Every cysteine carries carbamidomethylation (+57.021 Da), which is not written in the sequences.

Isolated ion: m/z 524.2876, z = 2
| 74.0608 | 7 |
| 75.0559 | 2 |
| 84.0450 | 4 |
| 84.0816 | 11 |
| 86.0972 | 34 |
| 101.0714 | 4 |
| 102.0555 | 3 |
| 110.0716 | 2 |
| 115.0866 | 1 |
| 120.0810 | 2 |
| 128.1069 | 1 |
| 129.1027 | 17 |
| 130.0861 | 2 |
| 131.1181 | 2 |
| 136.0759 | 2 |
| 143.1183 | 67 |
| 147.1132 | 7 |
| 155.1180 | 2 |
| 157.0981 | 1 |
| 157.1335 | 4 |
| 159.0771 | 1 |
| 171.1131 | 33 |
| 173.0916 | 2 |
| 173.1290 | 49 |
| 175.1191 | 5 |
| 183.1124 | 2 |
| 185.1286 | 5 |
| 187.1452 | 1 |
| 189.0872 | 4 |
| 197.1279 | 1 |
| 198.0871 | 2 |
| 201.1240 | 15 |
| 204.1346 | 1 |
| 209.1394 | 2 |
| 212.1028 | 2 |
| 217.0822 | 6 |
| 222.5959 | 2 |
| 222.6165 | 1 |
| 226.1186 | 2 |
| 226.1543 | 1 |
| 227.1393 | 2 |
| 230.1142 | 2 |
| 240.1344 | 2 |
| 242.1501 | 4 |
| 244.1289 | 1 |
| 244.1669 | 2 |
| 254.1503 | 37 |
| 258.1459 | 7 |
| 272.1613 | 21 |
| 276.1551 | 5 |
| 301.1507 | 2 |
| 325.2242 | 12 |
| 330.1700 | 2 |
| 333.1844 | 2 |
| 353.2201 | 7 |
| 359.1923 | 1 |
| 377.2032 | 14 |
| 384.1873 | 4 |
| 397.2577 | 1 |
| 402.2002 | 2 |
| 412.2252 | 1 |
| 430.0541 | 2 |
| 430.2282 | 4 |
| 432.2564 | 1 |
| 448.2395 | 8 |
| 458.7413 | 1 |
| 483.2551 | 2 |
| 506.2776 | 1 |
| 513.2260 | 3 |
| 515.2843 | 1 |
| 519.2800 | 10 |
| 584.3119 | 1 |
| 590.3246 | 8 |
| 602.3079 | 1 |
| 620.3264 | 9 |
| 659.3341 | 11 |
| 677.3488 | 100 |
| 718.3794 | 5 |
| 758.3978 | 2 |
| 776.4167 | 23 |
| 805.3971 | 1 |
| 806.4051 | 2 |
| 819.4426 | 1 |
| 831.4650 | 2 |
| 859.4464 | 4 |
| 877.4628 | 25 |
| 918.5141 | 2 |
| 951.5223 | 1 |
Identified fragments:
mz,ion
74.0608,imm. T
84.0450,imm. E-H2O
84.0816,imm. K-NH3
86.0972,imm. L/I
102.0555,imm. E
129.1027,y1-H2O
130.0861,y1-NH3
143.1183,a2
147.1132,y1
157.0981,int VG
159.0771,int GT
171.1131,b2
173.0916,int TA
173.1290,int TV-CO
183.1124,int TV-H2O
201.1240,int TV
212.1028,int GTA-H2O
226.1186,int TAA-H2O
230.1142,int GTA
244.1289,int TAA
244.1669,a3
254.1503,b3-H2O
258.1459,y2-H2O
272.1613,b3
276.1551,y2
301.1507,int GTAA
330.1700,y7-H2O^2
353.2201,b4-H2O
359.1923,y3-H2O
377.2032,y3
430.2282,y4-H2O
448.2395,y4
515.2843,precursor-H2O^2
519.2800,y5
620.3264,y6
659.3341,y7-H2O
677.3488,y7
776.4167,y8
859.4464,y9-H2O
877.4628,y9
Leading candidate: GITVGTAATEK (firm)
Modifications: none
Theoretical neutral mass: 1046.5608 Da
Error: -0.1 ppm
Intensity explained: 82%
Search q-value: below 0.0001
Neutral mass: 1046.561 Da
Order taken from the database: G1-I2

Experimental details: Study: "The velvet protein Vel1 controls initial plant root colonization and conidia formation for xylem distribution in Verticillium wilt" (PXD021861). Species: Verticillium dahliae JR2. Conditions of this sample: strain: JR2; material: mycelium; medium: potato dextrose medium; time: 72 h growth; extract: GFP-Trap affinity pull-down. Proteolysis: trypsin. Analysis was carried out on Q Exactive HF. Fragment m/z values are singly charged equivalents where a charge could be assigned, and as recorded otherwise.